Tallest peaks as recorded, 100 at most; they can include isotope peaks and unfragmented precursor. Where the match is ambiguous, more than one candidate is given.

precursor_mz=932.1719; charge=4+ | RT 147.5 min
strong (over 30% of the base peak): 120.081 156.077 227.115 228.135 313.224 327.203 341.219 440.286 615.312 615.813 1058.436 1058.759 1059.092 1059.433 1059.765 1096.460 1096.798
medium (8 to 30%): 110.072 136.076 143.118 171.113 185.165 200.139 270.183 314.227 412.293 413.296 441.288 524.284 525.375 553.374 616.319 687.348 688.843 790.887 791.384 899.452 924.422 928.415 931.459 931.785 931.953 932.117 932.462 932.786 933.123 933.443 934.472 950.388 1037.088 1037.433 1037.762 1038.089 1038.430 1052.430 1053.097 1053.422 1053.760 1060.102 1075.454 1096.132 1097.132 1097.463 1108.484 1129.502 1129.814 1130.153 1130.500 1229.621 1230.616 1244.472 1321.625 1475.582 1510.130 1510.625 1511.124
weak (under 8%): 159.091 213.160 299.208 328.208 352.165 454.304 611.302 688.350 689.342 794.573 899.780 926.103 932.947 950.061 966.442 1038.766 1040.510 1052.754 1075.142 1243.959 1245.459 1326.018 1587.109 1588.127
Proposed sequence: LGGIVLPNDGQC[Carbamidomethyl]HLENNMYTM[Oxidation]SHYYDYPSIAH (prob. 55%) / LGGIVLPNDGQC[Carbamidomethyl]HLENNM[Oxidation]YTMSHYYDYPSIAH (prob. 35%)
Protein: Integrin beta-1 (ITGB1, P05556)
Position in protein: 290-321
Taxon: Homo sapiens
Neutral mass: 3724.658 Da
Matched peaks (first sequence): 313.224 is a4, 1058.436 is y26+++, 156.077 is y1, 228.135 is b3, 440.286 is b5, 341.219 is b4, 1096.460 is y27+++ iso1, 327.203 is int(GGIV), 1096.798 is y27+++ iso2, 227.115 is y2, 412.293 is a5, 1097.132 is y27+++ iso3, 687.348 is y6, 1096.132 is y27+++, 110.072 is immonium H, 1129.502 is b29+++, 143.118 is a2, 553.374 is b6, 525.375 is a6, 171.113 is b2, 314.227 is a4 iso1, 524.284 is y5, 185.165 is int(IV-CO), 270.183 is int(GIV), 441.288 is b5 iso1, 200.139 is a3, 136.076 is immonium Y, 413.296 is a5 iso1, 213.160 is int(IV), 328.208 is int(GGIV) iso1, 688.350 is y6 iso1

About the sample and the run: Derived from Homo sapiens. Sample conditions: material: prostate tissue (FFPE radical prostatectomy); extract: whole cell protein extract, SAX fractionated; method: Super-SILAC spike-in reference, Q Exactive. Ion dissociation was performed by HCD.